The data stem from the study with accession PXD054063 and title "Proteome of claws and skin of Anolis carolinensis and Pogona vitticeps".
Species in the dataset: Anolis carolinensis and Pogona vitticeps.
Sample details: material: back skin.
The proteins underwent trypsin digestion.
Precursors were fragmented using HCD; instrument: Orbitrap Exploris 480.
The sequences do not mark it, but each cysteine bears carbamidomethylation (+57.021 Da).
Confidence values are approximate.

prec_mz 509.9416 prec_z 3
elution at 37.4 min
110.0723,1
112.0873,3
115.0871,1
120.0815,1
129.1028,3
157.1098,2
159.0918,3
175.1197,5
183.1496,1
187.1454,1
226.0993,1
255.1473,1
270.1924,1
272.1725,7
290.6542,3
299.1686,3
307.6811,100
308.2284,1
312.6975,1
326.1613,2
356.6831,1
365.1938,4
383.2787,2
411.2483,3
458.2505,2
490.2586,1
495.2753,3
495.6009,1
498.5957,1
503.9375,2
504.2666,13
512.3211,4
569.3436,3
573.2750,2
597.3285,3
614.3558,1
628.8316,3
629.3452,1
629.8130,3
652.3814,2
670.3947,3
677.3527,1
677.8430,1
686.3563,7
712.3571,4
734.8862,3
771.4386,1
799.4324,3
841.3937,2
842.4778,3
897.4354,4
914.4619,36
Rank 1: RLIEGTEDWRPR 99%
Modifications: none
Molecular formula: C66H106N22O20
Theoretical neutral mass: 1526.7954 Da
Intensity explained: 87%
Backbone bonds with an ion: 10 of 11
From protein: PDZ and LIM domain protein 7 (PDLIM7, A0ABM5FKV2)
Protein's organism: Pogona vitticeps
Precursor neutral mass: 1526.803 Da
Annotation: imm. R-NH3 112.0873, y1-H2O 157.1098, imm. W 159.0918, y1 175.1197, y2-NH3 255.1473, b2 270.1924, y2 272.1725, y4-NH3++ 299.1686, y4++ 307.6811, y5-NH3++ 356.6831, y5++ 365.1938, b3 383.2787, y3-NH3 411.2483, p-H2O+++ 503.9375, p-NH3+++ 504.2666, b4 512.3211, b5 569.3436, y9++ 573.2750, y4-NH3 597.3285, y4 614.3558, b10++ 628.8316, y10++ 629.8130, b6-H2O 652.3814, b6 670.3947, b11++ 677.3527, y11-NH3++ 677.8430, y11++ 686.3563, y5-NH3 712.3571, a7 771.4386, b7 799.4324, y6-NH3 841.3937, b8-NH3 897.4354, b8 914.4619